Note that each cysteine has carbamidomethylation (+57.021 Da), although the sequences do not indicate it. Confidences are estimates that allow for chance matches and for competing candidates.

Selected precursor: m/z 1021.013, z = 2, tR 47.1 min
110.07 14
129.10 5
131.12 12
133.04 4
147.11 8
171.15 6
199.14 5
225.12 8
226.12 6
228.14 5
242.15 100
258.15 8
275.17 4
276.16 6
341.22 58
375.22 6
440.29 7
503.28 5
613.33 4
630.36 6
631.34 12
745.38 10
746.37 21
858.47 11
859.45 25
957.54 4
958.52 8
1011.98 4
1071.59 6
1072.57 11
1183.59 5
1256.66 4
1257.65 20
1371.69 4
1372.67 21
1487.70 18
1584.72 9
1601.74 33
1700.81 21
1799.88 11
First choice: IQVVNDN[Deamidated]GQNVLDQQVQ[Deamidated]K
Probability correct: 95%
Other contenders: none close
Molecular formula: C85H141N25O33 | Calculated mass: 2040.0124 Da | Bonds covered: 15 of 17 | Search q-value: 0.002 | Neutral mass: 2040.011 Da | Order not shown by the fragments: I1-Q2, G8-Q9
Fragment assignments: 129.10 -> y(1)-H2O, 147.11 -> y(1), 171.15 -> internal VV-CO, 199.14 -> internal VV, 225.12 -> b(2)-NH3, 228.14 -> internal QV, 242.15 -> b(2), 258.15 -> y(2)-H2O, 276.16 -> y(2), 341.22 -> b(3), 375.22 -> y(3), 440.29 -> b(4), 503.28 -> y(4), 631.34 -> y(5), 746.37 -> y(6), 859.45 -> y(7), 958.52 -> y(8), 1072.57 -> y(9), 1183.59 -> y(10)-NH3, 1257.65 -> y(11), 1372.67 -> y(12), 1487.70 -> y(13), 1584.72 -> y(14)-NH3, 1601.74 -> y(14), 1700.81 -> y(15), 1799.88 -> y(16)

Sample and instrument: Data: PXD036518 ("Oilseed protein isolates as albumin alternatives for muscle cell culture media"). Conditions of this sample: organism: Brassica napus; material: rapeseed protein isolate; extract: alkaline extraction, acid precipitation, soluble at pH 7.2, ultrafiltration 3 kDa. Proteins were proteolysed with trypsin. Run on Orbitrap Exploris 480, fragmented with HCD.